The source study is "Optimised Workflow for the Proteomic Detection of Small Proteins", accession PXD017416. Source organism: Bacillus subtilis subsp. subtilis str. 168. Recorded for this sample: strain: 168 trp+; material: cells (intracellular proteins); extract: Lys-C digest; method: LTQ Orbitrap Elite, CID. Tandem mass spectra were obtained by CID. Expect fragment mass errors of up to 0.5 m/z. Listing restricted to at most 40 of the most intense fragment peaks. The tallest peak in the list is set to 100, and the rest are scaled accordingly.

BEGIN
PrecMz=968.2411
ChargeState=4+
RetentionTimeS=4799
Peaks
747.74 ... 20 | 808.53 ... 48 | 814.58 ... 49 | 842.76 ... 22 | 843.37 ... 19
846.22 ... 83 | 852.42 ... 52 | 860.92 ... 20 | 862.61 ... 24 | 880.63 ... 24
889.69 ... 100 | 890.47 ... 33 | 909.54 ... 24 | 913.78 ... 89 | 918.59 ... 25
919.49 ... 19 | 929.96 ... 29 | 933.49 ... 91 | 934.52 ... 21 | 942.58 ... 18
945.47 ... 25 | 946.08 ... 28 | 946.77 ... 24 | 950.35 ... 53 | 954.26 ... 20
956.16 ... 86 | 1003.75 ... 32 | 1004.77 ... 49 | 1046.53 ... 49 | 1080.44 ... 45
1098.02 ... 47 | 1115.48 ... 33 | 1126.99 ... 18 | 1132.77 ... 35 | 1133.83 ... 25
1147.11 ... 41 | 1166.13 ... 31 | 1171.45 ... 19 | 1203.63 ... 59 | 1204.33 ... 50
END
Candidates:
- KDGQTEMVAVSGGFVEVRPDHVTILAQAAETAEGIDK at M+1 (40%)
Peak annotations: 747.74 (b21+++) | 862.61 (y8) | 933.49 (y9) | 934.52 (y9 13C) | 942.58 (b9-H2O) | 946.08 (b18++) | 956.16 (b27+++) | 1004.77 (y10) | 1046.53 (b30+++) | 1132.77 (y11) | 1133.83 (y11 13C) | 1203.63 (y12 or b12)